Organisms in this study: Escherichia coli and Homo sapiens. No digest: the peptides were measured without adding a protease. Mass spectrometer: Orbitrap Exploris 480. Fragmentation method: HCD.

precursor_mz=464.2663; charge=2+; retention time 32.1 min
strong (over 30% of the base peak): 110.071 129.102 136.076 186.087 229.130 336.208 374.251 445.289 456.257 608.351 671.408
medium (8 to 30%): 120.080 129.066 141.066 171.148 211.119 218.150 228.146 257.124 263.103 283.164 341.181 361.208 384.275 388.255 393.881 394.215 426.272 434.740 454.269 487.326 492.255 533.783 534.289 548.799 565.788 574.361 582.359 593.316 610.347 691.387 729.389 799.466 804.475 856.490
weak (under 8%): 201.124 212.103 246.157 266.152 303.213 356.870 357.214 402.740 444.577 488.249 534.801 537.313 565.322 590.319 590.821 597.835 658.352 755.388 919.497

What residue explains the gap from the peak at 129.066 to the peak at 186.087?
The spacing of 57.021 matches glycine (G), whose residue mass is 57.021.

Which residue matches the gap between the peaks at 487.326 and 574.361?
The step is 87.035; serine (S) has residue mass 87.032 and matches it.

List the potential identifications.
- AGGAPSVGIKA | 0.99

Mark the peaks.
218.150 -> y2, 388.255 -> y4, 487.326 -> y5, 574.361 -> y6, 671.408 -> y7, 336.208 -> y7++, 799.466 -> y9, 856.490 -> y10, 129.066 -> b2, 186.087 -> b3, 257.124 -> b4, 201.124 -> y2-NH3, 229.130 -> a4, 341.181 -> int(PSVG), 357.214 -> int(SVGI), 454.269 -> int(PSVGI), 582.359 -> int(PSVGIK)
Likely also present: ARLDHKFDLM(ox)YAKRA (4+, m/z 463.50): 228.146 -> b2, 246.157 -> y2, 374.251 -> y3, 445.289 -> y4, 456.257 -> b4, 593.316 -> b5, 608.351 -> y5, 755.388 -> y6